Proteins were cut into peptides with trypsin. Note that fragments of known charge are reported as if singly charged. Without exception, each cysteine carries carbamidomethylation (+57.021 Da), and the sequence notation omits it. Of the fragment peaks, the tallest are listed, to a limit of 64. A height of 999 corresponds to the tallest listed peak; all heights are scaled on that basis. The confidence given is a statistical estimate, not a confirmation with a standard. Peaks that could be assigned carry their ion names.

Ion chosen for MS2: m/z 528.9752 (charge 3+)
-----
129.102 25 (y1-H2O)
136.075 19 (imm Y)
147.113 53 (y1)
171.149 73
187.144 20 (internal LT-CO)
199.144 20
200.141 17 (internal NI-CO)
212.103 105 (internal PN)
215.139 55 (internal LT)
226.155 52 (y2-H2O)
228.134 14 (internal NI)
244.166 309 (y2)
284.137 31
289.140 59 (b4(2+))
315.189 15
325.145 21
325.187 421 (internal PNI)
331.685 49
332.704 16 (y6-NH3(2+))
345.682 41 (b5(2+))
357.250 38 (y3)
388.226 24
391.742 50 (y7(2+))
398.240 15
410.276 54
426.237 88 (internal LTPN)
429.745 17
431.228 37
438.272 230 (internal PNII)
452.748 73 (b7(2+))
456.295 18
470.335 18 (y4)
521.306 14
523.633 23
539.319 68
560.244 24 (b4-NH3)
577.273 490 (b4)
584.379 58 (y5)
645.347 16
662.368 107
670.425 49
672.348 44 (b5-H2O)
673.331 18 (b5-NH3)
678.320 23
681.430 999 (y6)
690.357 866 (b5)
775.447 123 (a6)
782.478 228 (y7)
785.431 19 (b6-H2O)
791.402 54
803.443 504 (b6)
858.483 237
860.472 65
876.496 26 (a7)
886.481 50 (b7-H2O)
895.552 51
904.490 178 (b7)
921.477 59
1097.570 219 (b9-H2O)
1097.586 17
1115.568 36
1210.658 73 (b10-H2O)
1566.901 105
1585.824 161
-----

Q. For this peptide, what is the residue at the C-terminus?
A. K, lysine.

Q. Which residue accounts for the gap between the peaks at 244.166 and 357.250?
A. A difference of 113.084 is observed; it matches leucine or isoleucine (L/I), residue mass 113.084.

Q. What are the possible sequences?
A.
1) QRYELLTPNIIPK: 99%

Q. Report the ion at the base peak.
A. The m/z 681.430 peak is y6, meaning the last 6 residues (PNIIPK), charge 1+.

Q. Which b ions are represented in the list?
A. b4, b5, b6 and b7.